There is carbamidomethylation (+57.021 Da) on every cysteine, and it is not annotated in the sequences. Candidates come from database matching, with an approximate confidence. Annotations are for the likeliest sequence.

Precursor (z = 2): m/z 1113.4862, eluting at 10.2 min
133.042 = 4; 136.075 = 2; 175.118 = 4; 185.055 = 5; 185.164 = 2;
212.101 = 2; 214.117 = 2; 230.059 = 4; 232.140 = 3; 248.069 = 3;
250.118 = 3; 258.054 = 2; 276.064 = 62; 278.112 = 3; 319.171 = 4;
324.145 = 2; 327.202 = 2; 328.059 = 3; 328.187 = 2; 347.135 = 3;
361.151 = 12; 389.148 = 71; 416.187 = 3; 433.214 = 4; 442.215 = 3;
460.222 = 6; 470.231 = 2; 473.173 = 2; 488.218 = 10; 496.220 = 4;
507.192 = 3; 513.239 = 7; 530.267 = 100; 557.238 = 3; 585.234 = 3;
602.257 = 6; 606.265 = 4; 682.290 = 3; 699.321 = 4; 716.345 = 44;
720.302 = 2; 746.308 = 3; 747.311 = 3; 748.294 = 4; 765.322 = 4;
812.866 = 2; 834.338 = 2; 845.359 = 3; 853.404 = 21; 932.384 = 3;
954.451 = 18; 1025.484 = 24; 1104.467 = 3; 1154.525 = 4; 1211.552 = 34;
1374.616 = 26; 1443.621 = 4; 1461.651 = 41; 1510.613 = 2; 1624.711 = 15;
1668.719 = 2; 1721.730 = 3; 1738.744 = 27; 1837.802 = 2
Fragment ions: y1 +R 175.118; y2 +G 232.140; y3 +S 319.171; y4 +N 433.214; y5 +P 530.267; y6 +W 716.345; y7 +H 853.404; y8 +T 954.451; y9 +A 1025.484; y10 +E 1154.525; y11 +G 1211.552; y12 +Y 1374.616; y13 +S 1461.651; y14 +Y 1624.711; y14(2+) 812.866; y15 +N 1738.744; b2 +CD 276.064; b3 +L 389.148; b4 +V 488.218; b5 +N 602.257; b6 +Y 765.322; b13 1510.613; y4-NH3 416.187; y5-NH3 513.239; y6-NH3 699.321; y15-NH3 1721.730; b2-H2O 258.054; b5-NH3 585.234; b6-H2O 747.311; b6-NH3 748.294; b7-H2O 834.338; a1 133.042; a2 248.069; a3 361.151; a4 460.222; int. PN 212.101; int. VN 214.117; int. NY-CO 250.118; int. NY 278.112; int. HW 324.145; int. LVN 327.202; int. DLV 328.187; Imm-Y 136.075
Potential peptides: {"CDLVNYSYGEATHWPNSGR": "99%"}
Modified residues: only the fixed ones; Chemical formula: C96H136N28O32S; Error: -0.8 ppm; Cleavages seen: 17 of 18; Observed mass: 2224.958 Da

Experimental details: Digestion of the proteins employed trypsin. Recorded on Orbitrap Fusion Lumos.